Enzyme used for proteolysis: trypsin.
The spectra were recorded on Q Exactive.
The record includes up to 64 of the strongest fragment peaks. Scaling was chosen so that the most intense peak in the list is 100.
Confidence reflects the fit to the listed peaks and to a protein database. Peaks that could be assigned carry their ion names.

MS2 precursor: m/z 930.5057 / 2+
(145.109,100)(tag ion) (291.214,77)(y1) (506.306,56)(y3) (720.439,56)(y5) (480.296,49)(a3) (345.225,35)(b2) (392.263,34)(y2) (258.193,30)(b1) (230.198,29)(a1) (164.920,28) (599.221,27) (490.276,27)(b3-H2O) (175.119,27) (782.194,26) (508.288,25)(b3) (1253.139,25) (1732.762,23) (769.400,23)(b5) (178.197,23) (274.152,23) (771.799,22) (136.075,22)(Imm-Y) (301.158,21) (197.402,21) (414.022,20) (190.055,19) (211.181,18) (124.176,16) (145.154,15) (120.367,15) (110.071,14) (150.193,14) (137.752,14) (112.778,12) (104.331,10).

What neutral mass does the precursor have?
1858.997 Da; that is (m/z − 1.00728) times 2.

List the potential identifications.
[iTRAQ4plex]-LSYFNELETINTK[iTRAQ4plex]
ID confidence: 0.99

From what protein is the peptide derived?
Conserved oligomeric Golgi complex subunit 3 (Cog3, Q8CI04), residues 189 to 201.